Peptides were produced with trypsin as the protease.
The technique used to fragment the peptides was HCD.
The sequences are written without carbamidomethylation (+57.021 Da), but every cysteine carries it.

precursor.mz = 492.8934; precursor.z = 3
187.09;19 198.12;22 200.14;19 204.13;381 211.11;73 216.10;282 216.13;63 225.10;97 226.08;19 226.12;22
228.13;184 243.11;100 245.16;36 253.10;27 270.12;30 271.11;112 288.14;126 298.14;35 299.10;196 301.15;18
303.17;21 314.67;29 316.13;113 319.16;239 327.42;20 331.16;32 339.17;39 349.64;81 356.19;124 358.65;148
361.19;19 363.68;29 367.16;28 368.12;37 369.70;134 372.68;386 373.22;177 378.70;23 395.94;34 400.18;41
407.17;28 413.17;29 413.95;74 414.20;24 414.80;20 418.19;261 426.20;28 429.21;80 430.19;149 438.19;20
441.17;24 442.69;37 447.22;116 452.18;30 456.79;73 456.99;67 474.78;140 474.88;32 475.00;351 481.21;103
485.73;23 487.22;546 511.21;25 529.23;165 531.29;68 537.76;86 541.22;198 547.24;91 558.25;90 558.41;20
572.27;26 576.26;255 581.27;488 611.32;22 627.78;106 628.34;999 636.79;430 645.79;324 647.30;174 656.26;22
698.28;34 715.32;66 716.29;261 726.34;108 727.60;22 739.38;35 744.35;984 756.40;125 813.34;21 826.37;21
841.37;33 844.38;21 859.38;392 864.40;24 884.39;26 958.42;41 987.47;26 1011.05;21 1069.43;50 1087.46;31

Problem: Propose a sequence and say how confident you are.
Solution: WESSKDPAEQN[+0.9840]GK [99%]

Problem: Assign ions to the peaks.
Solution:
internal SK-18	198.12
y2	204.13
internal SK	216.13
a2	288.14
internal PAE	298.14
y3-18	301.15
internal SSK	303.17
b2	316.13
y3	319.16
internal SKD	331.16
b6-17^2+	358.65
y7-18^2+	363.68
b6^2+	367.16
y7^2+	372.68
b7-17^2+	407.17
internal DPAE	413.17
internal SSKD	418.19
internal PAEQ	426.20
y4-18	429.21
y8^2+	430.19
b8-17^2+	442.69
y4	447.22
y9-17^2+	485.73
precursor-17^3+	487.22
y10^2+	537.76
internal PAEQN[+0.9840]	541.22
y5-18	558.25
y11-18^2+	572.27
y5	576.26
y11^2+	581.27
y12-18^2+	636.79
y12^2+	645.79
y6	647.30
b6-17	716.29
y7-18	726.34
y7	744.35
b7-17	813.34
y8-18	841.37
y8	859.38
y9	987.47

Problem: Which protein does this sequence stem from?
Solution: Eukaryotic translation initiation factor 4 gamma 3 (EIF4G3, O43432), residues 1549 to 1561.

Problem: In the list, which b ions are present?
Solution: b2 and b6.

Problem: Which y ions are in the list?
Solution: y2, y3, y4, y5, y6, y7, y8, y9, y10, y11 and y12.